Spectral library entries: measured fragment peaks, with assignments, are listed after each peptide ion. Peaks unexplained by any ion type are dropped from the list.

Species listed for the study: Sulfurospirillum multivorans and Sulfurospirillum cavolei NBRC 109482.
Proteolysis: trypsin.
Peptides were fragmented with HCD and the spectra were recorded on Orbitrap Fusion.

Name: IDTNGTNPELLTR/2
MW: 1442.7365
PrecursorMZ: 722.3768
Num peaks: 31
175.119 130 y1
201.123 129 a2
216.098 105 TN internal
217.082 61 DT internal
227.103 29 PE internal
229.118 305 b2
255.109 49 TNG-H2O internal
273.119 56 TNG internal
276.166 157 y2
312.155 45 b3-H2O
330.166 67 b3
364.719 39 y6 2+
388.146 29 DTNG internal
389.251 167 y3
426.199 38 b4-H2O
502.335 155 y4
584.267 31 b6-H2O
599.316 29 y11-H2O 2+
631.378 54 y5
698.311 33 b7-H2O
713.372 35 prec-H2O 2+
728.431 999 y6
825.445 43 y7-NH3
842.474 423 y7
943.521 217 y8
1000.543 451 y9
1114.586 195 y10
1198.607 42 y11-NH3
1215.635 124 y11
1313.633 48 y12-NH3
1330.661 100 y12
Chance of being right: 0.99

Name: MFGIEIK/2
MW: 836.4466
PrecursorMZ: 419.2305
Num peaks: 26
104.053 214 M immonium
120.081 343 F immonium
129.102 228 y1-H2O
130.086 111 y1-NH3
143.118 164 GI-CO internal
147.113 293 y1
171.113 309 GI internal
177.102 35 FG-CO internal
205.097 46 FG internal
215.139 74 IE-CO internal
242.186 53 y2-H2O
243.134 97 IE internal
251.121 999 a2
260.197 478 y2
279.116 69 b2
300.155 494 GIE internal
318.181 127 FGI internal
336.138 59 b3
371.229 251 y3-H2O
389.239 140 y3
413.239 54 GIEI internal
447.224 286 FGIE internal
502.324 65 y4
559.345 719 y5
688.403 19 y6-H2O
706.414 595 y6
Chance of being right: 0.99